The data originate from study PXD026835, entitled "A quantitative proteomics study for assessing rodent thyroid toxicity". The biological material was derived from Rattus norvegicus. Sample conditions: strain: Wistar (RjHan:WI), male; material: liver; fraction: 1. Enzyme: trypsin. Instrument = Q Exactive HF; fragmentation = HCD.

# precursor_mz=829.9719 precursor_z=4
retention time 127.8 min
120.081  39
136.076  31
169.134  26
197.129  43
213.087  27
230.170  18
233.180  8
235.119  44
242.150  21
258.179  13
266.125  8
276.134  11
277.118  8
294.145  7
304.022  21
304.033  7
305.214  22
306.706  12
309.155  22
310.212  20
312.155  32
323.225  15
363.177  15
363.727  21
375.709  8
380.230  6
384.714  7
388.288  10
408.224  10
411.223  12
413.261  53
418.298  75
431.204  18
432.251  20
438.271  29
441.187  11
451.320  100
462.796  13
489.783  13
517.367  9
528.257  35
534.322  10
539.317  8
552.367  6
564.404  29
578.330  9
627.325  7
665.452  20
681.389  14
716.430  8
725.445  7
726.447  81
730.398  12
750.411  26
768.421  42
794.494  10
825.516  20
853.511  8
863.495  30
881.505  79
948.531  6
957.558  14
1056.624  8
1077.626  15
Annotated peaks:
| m/z | ion |
|---|---|
| 294.15 | y2 +QF |
| 431.20 | y3 +H |
| 528.26 | y4 +P |
| 627.33 | y5 +V |
| 418.30 | b1 +(+304.21)-L |
| 726.45 | b4 +PPN |
| 825.52 | b5 +V |
| 276.13 | y2-18 |
| 277.12 | y2-17 |
| 309.16 | internal PPN |
| 312.16 | internal VPD |
| 363.18 | internal PHQ |
| 408.22 | internal PPNV |
| 411.22 | internal VPDV |
| 578.33 | internal PPNVVA |
| 120.08 | F immonium |
| 305.21 | tag ion |
ID: (+304.21)-LPPNVVAVPDVVQAATGADILVFVVPHQF (prob. 0.90)
Modified residues: a TMTpro tag on the N-terminus | Chemical formula: C150[13C]7H247N35[15N]2O41 | Calculated mass: 3315.8556 Da | Cleavages seen: 7 of 28 | Species: Rattus norvegicus | Neutral mass: 3315.858 Da